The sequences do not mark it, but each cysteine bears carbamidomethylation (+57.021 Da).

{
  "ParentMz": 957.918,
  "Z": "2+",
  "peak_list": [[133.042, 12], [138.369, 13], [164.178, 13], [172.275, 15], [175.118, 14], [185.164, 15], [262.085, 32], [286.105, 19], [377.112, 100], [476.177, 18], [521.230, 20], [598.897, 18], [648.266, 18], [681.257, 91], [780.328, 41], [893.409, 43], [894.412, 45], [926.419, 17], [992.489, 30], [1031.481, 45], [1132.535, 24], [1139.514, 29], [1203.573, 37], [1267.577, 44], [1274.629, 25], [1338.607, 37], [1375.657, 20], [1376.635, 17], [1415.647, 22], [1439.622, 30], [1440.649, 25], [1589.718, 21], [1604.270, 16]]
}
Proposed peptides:
#1 TCDVTAQM(ox)VLVCCWR (99%)
PTMs: oxidation on M8; Elemental formula: C78H127N23O25S4; Calculated mass: 1913.8256 Da; Matched intensity: 65%; Neutral mass: 1913.821 Da
Identified fragments: 175.118 -> y1, 521.230 -> y3, 681.257 -> y4, 780.328 -> y5, 893.409 -> y6, 992.489 -> y7, 1139.514 -> y8, 1267.577 -> y9, 1338.607 -> y10, 262.085 -> b2, 377.112 -> b3, 476.177 -> b4, 648.266 -> b6, 1203.573 -> y9-CH4SO, 1375.657 -> y11-CH4SO, 133.042 -> Imm-C(cam), 894.412 -> y6 M+1

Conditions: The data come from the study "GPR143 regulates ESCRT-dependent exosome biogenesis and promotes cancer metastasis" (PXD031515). The sample comes from Homo sapiens. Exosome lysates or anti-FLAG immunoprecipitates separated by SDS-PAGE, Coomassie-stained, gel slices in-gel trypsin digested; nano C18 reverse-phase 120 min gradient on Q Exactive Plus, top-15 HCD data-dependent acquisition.